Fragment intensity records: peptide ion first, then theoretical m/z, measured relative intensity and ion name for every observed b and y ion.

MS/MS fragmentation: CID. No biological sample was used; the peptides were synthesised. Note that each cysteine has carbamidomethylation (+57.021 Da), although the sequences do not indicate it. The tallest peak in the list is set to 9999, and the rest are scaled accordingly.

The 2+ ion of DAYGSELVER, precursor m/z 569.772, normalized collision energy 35
> 175.119: 513 (y1)
> 187.071: 463 (b2)
> 304.162: 1487 (y2)
> 323.182: 25 (y5++)
> 350.135: 1348 (b3)
> 366.698: 30 (y6++)
> 395.209: 195 (y7++)
> 403.230: 1608 (y3)
> 407.156: 876 (b4)
> 476.740: 9999 (y8++)
> 494.188: 608 (b5)
> 512.259: 223 (y9++)
> 516.314: 1420 (y4)
> 623.231: 410 (b6)
> 645.357: 1237 (y5)
> 732.389: 1697 (y6)
> 736.315: 843 (b7)
> 789.410: 6000 (y7)
> 835.383: 906 (b8)
> 952.473: 1460 (y8)
> 964.426: 474 (b9)
> 1023.511: 2 (y9)

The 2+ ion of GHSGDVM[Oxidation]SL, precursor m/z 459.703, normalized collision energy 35
> 132.102: 261 (y1)
> 170.074: 4 (b4++)
> 195.088: 447 (b2)
> 219.134: 5834 (y2)
> 227.588: 2 (b5++)
> 277.122: 34 (b6++)
> 282.120: 138 (b3)
> 339.141: 70 (b4)
> 350.640: 1170 (b7++)
> 366.169: 1339 (y3)
> 394.156: 5385 (b8++)
> 431.192: 997 (y8++)
> 454.168: 121 (b5)
> 465.238: 228 (y4)
> 553.237: 2021 (b6)
> 580.265: 41 (y5)
> 637.286: 80 (y6)
> 700.272: 9999 (b7)
> 724.318: 284 (y7)
> 787.304: 3376 (b8)
> 861.377: 10 (y8)

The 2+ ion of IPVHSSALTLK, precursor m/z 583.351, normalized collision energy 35
> 211.144: 371 (b2)
> 260.197: 199 (y2)
> 273.186: 50 (y5++)
> 310.213: 374 (b3)
> 311.171: 52 (b6++)
> 360.219: 25 (y7++)
> 361.245: 323 (y3)
> 403.232: 30 (b8++)
> 428.748: 2386 (y8++)
> 447.271: 588 (b4)
> 453.756: 257 (b9++)
> 474.329: 149 (y4)
> 478.282: 1460 (y9++)
> 510.298: 206 (b10++)
> 526.809: 9999 (y10++)
> 534.303: 309 (b5)
> 545.366: 262 (y5)
> 621.336: 34 (b6)
> 632.398: 669 (y6)
> 692.373: 269 (b7)
> 719.430: 2719 (y7)
> 805.457: 357 (b8)
> 856.489: 3274 (y8)
> 906.504: 538 (b9)
> 955.557: 1670 (y9)
> 1019.588: 518 (b10)
> 1052.610: 368 (y10)

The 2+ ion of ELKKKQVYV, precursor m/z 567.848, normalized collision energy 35
> 243.134: 65 (b2)
> 281.150: 2634 (y2)
> 371.229: 237 (b3)
> 378.242: 109 (b6++)
> 380.218: 233 (y3)
> 382.737: 157 (y6++)
> 427.777: 572 (b7++)
> 446.784: 2605 (y7++)
> 499.324: 414 (b4)
> 503.326: 5712 (y8++)
> 508.277: 329 (y4)
> 509.308: 9999 (b8++)
> 627.419: 291 (b5)
> 636.372: 1769 (y5)
> 755.477: 321 (b6)
> 764.466: 2203 (y6)
> 854.546: 1603 (b7)
> 892.561: 784 (y7)
> 1017.609: 24 (b8)

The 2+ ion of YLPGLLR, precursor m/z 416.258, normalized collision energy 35
> 175.119: 81 (y1)
> 277.155: 5414 (b2)
> 278.184: 6020 (y5++)
> 288.203: 94 (y2)
> 334.726: 30 (y6++)
> 374.207: 89 (b3)
> 401.287: 25 (y3)
> 431.229: 20 (b4)
> 458.309: 140 (y4)
> 544.313: 69 (b5)
> 555.361: 9999 (y5)
> 657.397: 39 (b6)
> 668.445: 8 (y6)

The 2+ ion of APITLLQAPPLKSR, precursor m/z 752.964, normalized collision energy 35
> 262.151: 147 (y2)
> 282.181: 148 (b3)
> 383.229: 283 (b4)
> 390.246: 287 (y3)
> 448.769: 72 (y8++)
> 496.313: 729 (b5)
> 503.330: 100 (y4)
> 505.311: 240 (y9++)
> 561.853: 262 (y10++)
> 600.383: 460 (y5)
> 609.397: 1020 (b6)
> 612.377: 1220 (y11++)
> 622.392: 154 (b12++)
> 668.919: 220 (y12++)
> 697.436: 9999 (y6)
> 717.446: 459 (y13++)
> 737.456: 1428 (b7)
> 768.473: 3991 (y7)
> 808.493: 1618 (b8)
> 896.531: 3894 (y8)
> 905.545: 145 (b9)
> 1002.598: 61 (b10)
> 1009.615: 2846 (y9)
> 1115.682: 133 (b11)
> 1122.699: 610 (y10)
> 1223.747: 469 (y11)
> 1243.777: 111 (b12)
> 1330.809: 256 (b13)
> 1336.831: 150 (y12)
> 1433.884: 9 (y13)

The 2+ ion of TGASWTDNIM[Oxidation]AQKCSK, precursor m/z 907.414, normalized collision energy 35
> 317.146: 251 (b4)
> 394.175: 3601 (y3)
> 491.246: 102 (y8++)
> 503.225: 808 (b5)
> 522.270: 3459 (y4)
> 548.268: 512 (y9++)
> 604.273: 731 (b6)
> 650.329: 2130 (y5)
> 656.305: 1256 (y11++)
> 710.830: 108 (b13++)
> 719.299: 4663 (b7)
> 721.366: 4179 (y6)
> 749.345: 2729 (y12++)
> 790.845: 463 (b14++)
> 792.861: 5590 (y13++)
> 828.379: 2553 (y14++)
> 833.342: 1241 (b8)
> 834.361: 684 (b15++)
> 856.890: 1241 (y15++)
> 868.402: 6074 (y7)
> 946.427: 2568 (b9)
> 981.486: 1543 (y8)
> 1093.462: 1091 (b10)
> 1095.529: 9999 (y9)
> 1164.499: 651 (b11)
> 1210.555: 4855 (y10)
> 1292.558: 1909 (b12)
> 1311.603: 6762 (y11)
> 1420.653: 861 (b13)
> 1497.682: 936 (y12)
> 1580.683: 508 (b14)
> 1584.714: 82 (y13)
> 1655.752: 62 (y14)
> 1667.715: 382 (b15)

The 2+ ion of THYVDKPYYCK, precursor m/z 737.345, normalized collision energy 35
> 239.114: 2817 (b2)
> 307.143: 675 (y2)
> 402.177: 6244 (b3)
> 470.207: 627 (y3)
> 501.246: 1499 (b4)
> 584.277: 149 (b9++)
> 616.273: 5400 (b5)
> 618.292: 1700 (y9++)
> 633.270: 416 (y4)
> 664.292: 652 (b10++)
> 730.323: 3408 (y5)
> 744.367: 173 (b6)
> 841.420: 427 (b7)
> 858.418: 5615 (y6)
> 973.445: 4265 (y7)
> 1004.484: 594 (b8)
> 1072.513: 4685 (y8)
> 1167.547: 1236 (b9)
> 1235.577: 9999 (y9)
> 1327.578: 414 (b10)

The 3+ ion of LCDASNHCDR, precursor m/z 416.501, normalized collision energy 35
> 145.577: 2 (y2++)
> 175.119: 253 (y1)
> 274.122: 1205 (b2)
> 290.146: 88 (y2)
> 294.121: 189 (y4++)
> 351.143: 124 (y5++)
> 389.149: 418 (b3)
> 394.659: 440 (y6++)
> 399.664: 278 (b7++)
> 430.177: 1244 (y7++)
> 450.177: 372 (y3)
> 460.186: 50 (b4)
> 479.679: 407 (b8++)
> 487.691: 9999 (y8++)
> 537.192: 370 (b9++)
> 547.218: 23 (b5)
> 567.706: 4326 (y9++)
> 587.235: 131 (y4)
> 661.261: 29 (b6)
> 701.278: 24 (y5)
> 788.310: 71 (y6)
> 798.320: 5 (b7)
> 859.348: 33 (y7)
> 958.351: 1 (b8)

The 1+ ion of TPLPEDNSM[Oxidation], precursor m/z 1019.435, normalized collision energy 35
> 312.192: 88 (b3)
> 367.128: 61 (y3)
> 409.245: 90 (b4)
> 482.155: 185 (y4)
> 538.287: 594 (b5)
> 611.198: 120 (y5)
> 653.314: 2055 (b6)
> 708.250: 9999 (y6)
> 767.357: 681 (b7)
> 821.335: 2372 (y7)
> 854.389: 1041 (b8)
> 918.387: 386 (y8)

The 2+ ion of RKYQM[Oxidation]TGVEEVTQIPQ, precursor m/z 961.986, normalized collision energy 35
> 285.203: 17 (b2)
> 357.213: 153 (y3)
> 448.267: 87 (b3)
> 485.272: 54 (y4)
> 555.274: 161 (b9++)
> 576.325: 140 (b4)
> 586.320: 88 (y5)
> 669.330: 140 (b11++)
> 685.388: 202 (y6)
> 783.883: 1800 (b13++)
> 824.408: 129 (b6)
> 840.425: 9999 (b14++)
> 881.430: 212 (b7)
> 883.935: 44 (y15++)
> 888.951: 4357 (b15++)
> 943.473: 1872 (y8)
> 980.498: 241 (b8)
> 1099.563: 19 (y10)
> 1109.541: 367 (b9)
> 1200.611: 13 (y11)
> 1238.583: 223 (b10)
> 1337.652: 725 (b11)
> 1347.646: 12 (y12)
> 1438.699: 107 (b12)
> 1475.705: 34 (y13)
> 1566.758: 175 (b13)
> 1638.768: 10 (y14)
> 1679.842: 1929 (b14)
> 1776.895: 76 (b15)

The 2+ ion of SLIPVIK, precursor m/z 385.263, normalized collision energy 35
> 147.113: 107 (y1)
> 201.123: 4294 (b2)
> 228.663: 13 (y4++)
> 260.197: 57 (y2)
> 285.205: 288 (y5++)
> 314.207: 1684 (b3)
> 359.265: 27 (y3)
> 411.260: 14 (b4)
> 456.318: 4533 (y4)
> 510.329: 55 (b5)
> 569.402: 9999 (y5)
> 623.413: 207 (b6)
> 682.486: 61 (y6)

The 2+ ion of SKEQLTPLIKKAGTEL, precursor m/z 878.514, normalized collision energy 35
> 261.145: 25 (y2)
> 345.177: 281 (b3)
> 362.192: 89 (y3)
> 419.214: 120 (y4)
> 430.266: 158 (y8++)
> 473.235: 321 (b4)
> 490.251: 398 (y5)
> 535.334: 160 (y10++)
> 585.858: 229 (y11++)
> 586.320: 932 (b5)
> 618.346: 2265 (y6)
> 633.893: 625 (b11++)
> 642.400: 185 (y12++)
> 669.411: 2568 (b12++)
> 687.367: 2185 (b6)
> 697.922: 990 (b13++)
> 706.430: 922 (y13++)
> 746.441: 2834 (y7)
> 748.446: 2164 (b14++)
> 770.951: 2170 (y14++)
> 784.420: 995 (b7)
> 812.967: 4397 (b15++)
> 834.998: 576 (y15++)
> 859.525: 1249 (y8)
> 897.504: 215 (b8)
> 972.609: 431 (y9)
> 1010.588: 2019 (b9)
> 1069.662: 9999 (y10)
> 1138.683: 1067 (b10)
> 1170.709: 4006 (y11)
> 1266.778: 1276 (b11)
> 1283.793: 1401 (y12)
> 1337.815: 304 (b12)
> 1394.837: 434 (b13)
> 1411.852: 490 (y13)
> 1495.884: 13 (b14)
> 1540.895: 167 (y14)